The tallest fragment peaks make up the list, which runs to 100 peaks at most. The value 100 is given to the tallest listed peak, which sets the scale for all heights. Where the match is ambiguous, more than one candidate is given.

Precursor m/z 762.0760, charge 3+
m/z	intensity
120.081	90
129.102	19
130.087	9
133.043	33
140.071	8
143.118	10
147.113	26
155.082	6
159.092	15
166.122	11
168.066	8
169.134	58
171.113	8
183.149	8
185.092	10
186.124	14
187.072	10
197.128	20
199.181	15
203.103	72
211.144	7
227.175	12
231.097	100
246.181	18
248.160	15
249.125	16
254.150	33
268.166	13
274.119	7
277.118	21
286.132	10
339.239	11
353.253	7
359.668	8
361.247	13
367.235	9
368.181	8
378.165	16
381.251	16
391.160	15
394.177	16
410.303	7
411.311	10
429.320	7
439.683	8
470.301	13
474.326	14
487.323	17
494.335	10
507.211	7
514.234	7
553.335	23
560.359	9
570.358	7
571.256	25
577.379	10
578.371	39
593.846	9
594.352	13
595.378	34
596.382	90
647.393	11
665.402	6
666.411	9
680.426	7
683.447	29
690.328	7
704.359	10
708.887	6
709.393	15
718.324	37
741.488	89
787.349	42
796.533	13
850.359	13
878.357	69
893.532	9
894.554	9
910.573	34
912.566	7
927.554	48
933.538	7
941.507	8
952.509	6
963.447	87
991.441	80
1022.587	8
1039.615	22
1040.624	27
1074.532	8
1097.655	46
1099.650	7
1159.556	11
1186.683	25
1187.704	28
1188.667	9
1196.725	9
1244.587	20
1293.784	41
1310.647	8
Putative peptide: RDNQGFC(+57.02)IPVGLGEPGLLLTK
Certainty: confident, 99%
Calculated monoisotopic mass: 2283.2045 Da | Mass error: +0.7 ppm | Explained intensity: 47% | Protein match: Long-chain fatty acid transport protein 5 (SLC27A5, Q9Y2P5) | Location: 478-498 | Taxon: Homo sapiens
Fragment assignments:
ion	m/z
y1	147.113
y2	248.160
y3	361.247
y4	474.326
y7	741.488
y9	927.554
y10	1040.624
y11	1097.655
y12	1196.725
y13	1293.784
y13^2+	647.393
b4	514.234
b5	571.256
b5^2+	286.132
b6	718.324
b6^2+	359.668
b7	878.357
b7^2+	439.683
b8	991.441
b11	1244.587
y1-18	129.102
y1-17	130.087
y18-17^2+	941.507
a6	690.328
a7	850.359
a8	963.447
PVG internal	254.150
PGL internal	268.166
IPVG internal	367.235
PGLL internal	381.251
PGLLL internal	494.335
PGLLLT internal	595.378
imm F	120.081
imm C(cam)	133.043

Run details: The sample was obtained from Homo sapiens. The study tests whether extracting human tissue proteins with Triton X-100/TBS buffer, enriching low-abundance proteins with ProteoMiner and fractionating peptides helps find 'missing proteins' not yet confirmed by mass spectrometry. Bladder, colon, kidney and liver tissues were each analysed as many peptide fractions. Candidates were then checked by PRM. Sample conditions: material: liver tissue; method: LC-MS/MS, Q Exactive HF. Precursor fragmentation: HCD.